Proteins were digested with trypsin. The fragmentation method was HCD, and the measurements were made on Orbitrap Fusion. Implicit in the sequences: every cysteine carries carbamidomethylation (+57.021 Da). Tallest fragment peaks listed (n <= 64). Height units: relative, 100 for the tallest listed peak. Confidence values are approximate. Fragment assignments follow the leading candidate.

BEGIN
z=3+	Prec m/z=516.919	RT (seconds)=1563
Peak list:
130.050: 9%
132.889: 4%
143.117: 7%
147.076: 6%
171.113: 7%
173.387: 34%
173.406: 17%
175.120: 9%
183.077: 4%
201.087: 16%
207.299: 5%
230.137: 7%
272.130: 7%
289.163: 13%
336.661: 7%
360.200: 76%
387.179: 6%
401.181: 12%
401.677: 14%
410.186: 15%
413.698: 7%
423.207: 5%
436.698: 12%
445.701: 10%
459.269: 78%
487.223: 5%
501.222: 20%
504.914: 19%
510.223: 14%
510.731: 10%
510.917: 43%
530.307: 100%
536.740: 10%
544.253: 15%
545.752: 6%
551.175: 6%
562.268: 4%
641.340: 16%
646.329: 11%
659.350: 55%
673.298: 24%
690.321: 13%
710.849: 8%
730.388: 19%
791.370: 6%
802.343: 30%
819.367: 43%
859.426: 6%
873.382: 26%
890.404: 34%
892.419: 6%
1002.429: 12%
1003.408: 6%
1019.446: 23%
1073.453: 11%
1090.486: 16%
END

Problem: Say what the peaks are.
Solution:
mz,ion
143.12,AV-28 internal
171.11,AV internal
175.12,y1
183.08,EA-18 internal
201.09,EA internal
230.14,y4^2
289.16,y2
336.66,b5-18^2
360.20,y3
401.18,b6-18^2
401.68,b6-17^2
410.19,b6^2
436.70,b7-18^2
445.70,b7^2
459.27,y4
501.22,b8-18^2
510.22,b8^2
510.92,precursor-18^3
530.31,y5
536.74,b9-18^2
544.25,b4-17
562.27,ERFE internal
646.33,y11^2
659.35,y6
673.30,b5-17
690.32,b5
710.85,y12^2
730.39,y7
791.37,a6
802.34,b6-17
819.37,b6
859.43,y8
873.38,b7-17
890.40,b7
1002.43,b8-17
1019.45,b8
1073.45,b9-17
1090.49,b9

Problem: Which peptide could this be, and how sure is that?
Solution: QERFEEAQ[Deamidated]AVANR (prob. 99%)

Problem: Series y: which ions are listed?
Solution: y1, y2, y3, y4, y5, y6, y7, y8, y11 and y12.

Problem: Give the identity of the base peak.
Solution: Identity of m/z 530.307: y5 - the last 5 residues (AVANR), charge 1+.

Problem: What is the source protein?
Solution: SPBc2 prophage-derived glycosyltransferase SunS (sunS1, A0A0D8FWE2), residues 357 to 369.

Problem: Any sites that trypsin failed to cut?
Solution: Yes, 1; the enzyme did not cut after R3.